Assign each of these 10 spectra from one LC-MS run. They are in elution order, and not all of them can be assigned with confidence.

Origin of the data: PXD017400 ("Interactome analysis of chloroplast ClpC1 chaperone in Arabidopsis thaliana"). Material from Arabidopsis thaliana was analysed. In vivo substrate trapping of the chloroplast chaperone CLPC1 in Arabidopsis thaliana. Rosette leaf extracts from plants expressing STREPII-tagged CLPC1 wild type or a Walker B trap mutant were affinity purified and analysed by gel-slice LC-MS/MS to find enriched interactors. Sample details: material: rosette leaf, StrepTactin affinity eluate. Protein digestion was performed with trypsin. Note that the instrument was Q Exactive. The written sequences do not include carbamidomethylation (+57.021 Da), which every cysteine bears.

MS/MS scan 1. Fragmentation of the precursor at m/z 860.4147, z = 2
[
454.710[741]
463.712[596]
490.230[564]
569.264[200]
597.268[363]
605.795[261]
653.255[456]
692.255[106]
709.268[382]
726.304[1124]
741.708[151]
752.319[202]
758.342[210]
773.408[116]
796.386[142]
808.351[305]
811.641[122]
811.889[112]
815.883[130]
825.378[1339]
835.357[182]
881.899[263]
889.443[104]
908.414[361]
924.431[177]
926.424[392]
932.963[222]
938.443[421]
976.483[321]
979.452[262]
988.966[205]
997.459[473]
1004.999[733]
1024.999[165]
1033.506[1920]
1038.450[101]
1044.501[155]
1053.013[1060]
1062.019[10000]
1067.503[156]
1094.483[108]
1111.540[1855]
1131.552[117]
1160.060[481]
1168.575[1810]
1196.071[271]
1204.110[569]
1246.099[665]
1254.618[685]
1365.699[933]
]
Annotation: no ion series assigned
Best match: not identified

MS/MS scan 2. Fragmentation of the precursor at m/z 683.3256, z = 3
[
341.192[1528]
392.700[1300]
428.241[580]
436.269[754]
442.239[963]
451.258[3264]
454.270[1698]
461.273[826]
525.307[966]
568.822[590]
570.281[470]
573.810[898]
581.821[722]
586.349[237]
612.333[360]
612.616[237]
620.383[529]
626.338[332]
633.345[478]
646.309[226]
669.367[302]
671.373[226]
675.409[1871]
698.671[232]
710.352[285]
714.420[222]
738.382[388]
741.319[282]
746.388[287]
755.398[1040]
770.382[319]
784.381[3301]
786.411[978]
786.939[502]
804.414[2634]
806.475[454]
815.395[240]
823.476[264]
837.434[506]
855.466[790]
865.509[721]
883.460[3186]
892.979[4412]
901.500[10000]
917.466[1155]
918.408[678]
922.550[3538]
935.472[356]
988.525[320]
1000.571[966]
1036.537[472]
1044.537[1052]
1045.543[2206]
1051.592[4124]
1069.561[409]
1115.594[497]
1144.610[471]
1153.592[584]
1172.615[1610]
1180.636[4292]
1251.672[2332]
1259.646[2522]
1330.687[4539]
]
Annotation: no ion series assigned
Best match: unidentified

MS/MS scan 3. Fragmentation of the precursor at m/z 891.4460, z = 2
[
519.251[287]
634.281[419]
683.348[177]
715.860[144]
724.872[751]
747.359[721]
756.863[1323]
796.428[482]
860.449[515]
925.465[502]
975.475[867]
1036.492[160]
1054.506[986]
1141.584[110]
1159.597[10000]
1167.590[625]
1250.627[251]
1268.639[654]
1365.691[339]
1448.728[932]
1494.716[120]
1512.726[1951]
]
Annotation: no ion series assigned
Best match: no reliable match

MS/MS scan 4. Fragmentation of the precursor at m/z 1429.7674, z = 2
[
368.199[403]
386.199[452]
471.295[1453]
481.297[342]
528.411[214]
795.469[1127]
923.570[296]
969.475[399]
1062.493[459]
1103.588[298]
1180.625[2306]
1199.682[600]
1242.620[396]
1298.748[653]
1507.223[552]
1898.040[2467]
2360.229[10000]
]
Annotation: 471.295 = y5, 795.469 = y9, 923.570 = y10, 1199.682 = y12, 1298.748 = y13, 1898.040 = y19, 2360.229 = y23, 1180.625 = y23 2+, 386.199 = b4, 368.199 = b4-H2O
Best match: ALNSLPYDSPGQAFVVFEKPAGVPAVGK
Match probability: 90%

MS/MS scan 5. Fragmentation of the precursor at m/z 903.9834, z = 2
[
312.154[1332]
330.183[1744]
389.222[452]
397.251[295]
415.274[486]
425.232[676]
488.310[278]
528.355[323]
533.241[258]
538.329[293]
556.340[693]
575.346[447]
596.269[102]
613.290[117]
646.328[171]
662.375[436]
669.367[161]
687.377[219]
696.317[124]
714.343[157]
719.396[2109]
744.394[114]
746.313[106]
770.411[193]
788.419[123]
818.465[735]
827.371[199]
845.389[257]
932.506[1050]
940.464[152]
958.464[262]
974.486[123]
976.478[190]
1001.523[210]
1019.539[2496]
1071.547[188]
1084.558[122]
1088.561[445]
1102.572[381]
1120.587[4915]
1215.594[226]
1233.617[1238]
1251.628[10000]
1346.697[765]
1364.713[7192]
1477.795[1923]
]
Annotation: no ion series assigned
Best match: not identified
A peptide near this m/z would explain some peaks: NTLLIMTSNVGSSVIEK (2+, m/z 903.49): 488.310 = y4, 662.375 = y6, 719.396 = y7, 818.465 = y8, 932.506 = y9, 1019.539 = y10, 1120.587 = y11, 1251.628 = y12, 1364.713 = y13, 1477.795 = y14

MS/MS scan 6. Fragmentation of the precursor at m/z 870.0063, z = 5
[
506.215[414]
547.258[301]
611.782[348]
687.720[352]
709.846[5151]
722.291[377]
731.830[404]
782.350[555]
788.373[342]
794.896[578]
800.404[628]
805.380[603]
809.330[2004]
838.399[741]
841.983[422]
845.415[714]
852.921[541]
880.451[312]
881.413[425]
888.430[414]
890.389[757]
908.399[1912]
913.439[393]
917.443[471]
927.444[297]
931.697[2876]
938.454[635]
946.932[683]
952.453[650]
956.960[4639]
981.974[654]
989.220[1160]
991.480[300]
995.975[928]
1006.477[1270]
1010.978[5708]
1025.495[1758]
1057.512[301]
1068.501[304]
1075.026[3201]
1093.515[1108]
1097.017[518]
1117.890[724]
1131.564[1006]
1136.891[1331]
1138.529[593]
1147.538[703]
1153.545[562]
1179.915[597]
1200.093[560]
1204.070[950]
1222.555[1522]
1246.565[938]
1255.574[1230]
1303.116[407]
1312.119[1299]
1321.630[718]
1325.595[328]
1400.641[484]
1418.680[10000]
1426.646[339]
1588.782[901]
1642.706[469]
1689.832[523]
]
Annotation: no ion series assigned
Best match: unassigned

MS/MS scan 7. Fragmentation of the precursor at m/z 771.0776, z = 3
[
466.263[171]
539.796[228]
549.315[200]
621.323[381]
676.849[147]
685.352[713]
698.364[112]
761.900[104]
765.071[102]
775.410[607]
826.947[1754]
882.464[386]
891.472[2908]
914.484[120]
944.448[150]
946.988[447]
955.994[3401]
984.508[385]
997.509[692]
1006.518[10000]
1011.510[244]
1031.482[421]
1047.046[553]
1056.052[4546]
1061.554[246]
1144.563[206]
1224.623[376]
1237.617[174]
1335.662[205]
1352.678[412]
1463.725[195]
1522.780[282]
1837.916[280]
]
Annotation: 549.315 = y4, 775.410 = y6, 466.263 = y7 2+, 539.796 = y8 2+, 621.323 = y9 2+, 685.352 = y10 2+, 826.947 = y12 2+, 891.472 = y13 2+, 955.994 = y14 2+, 1006.518 = y15 2+, 1056.052 = y16 2+, 914.484 = y7-NH3, 1061.554 = y8-NH3, 1224.623 = y9-NH3, 1352.678 = y10-NH3, 676.849 = y10-NH3 2+, 1522.780 = y11-NH3, 761.900 = y11-NH3 2+, 882.464 = y13-H2O 2+, 997.509 = y15-H2O 2+, 1047.046 = y16-H2O 2+, 765.071 = p-H2O 3+
Best match: SLVTEELK(+42.01)QYFRPEFLNR
Match probability: 99%

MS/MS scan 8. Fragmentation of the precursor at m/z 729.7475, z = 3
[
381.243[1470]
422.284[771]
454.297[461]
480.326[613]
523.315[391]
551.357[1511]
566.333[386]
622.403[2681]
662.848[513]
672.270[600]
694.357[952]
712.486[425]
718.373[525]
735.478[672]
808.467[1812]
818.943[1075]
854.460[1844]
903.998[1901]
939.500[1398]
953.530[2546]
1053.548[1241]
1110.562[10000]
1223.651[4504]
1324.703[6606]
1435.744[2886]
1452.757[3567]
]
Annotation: 422.284 = y3, 808.467 = y7, 939.500 = y8, 1053.548 = y9, 1110.562 = y10, 1223.651 = y11, 1324.703 = y12, 662.848 = y12 2+, 1452.757 = y13, 818.943 = y15 2+, 854.460 = y16 2+, 903.998 = y17 2+, 953.530 = y18 2+, 480.326 = b5, 551.357 = b6, 622.403 = b7, 735.478 = b8, 1435.744 = y13-NH3, 718.373 = y13-NH3 2+
Best match: APLVVAAIQTLGNMGESLFKK
Match probability: 99%

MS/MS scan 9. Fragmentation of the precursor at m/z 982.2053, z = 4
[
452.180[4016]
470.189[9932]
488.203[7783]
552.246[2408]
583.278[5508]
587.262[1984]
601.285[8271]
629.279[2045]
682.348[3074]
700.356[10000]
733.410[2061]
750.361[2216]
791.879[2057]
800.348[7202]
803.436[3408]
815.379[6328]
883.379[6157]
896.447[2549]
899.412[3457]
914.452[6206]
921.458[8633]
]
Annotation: no ion series assigned
Best match: no confident match

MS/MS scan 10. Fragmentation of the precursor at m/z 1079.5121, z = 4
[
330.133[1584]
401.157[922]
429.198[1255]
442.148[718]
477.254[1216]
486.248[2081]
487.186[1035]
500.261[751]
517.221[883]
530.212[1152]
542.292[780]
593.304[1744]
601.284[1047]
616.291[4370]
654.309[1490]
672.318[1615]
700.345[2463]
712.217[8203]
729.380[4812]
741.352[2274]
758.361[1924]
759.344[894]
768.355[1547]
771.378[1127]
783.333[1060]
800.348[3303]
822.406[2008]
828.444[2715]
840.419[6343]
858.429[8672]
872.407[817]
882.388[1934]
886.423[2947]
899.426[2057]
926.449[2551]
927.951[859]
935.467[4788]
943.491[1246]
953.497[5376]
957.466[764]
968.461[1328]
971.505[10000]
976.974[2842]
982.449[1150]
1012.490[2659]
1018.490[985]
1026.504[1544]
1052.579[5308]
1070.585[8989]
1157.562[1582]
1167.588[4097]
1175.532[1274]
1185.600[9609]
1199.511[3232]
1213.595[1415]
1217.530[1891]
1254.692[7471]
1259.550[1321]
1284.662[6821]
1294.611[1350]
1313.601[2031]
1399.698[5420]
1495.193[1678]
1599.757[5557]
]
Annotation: no ion series assigned
Best match: unidentified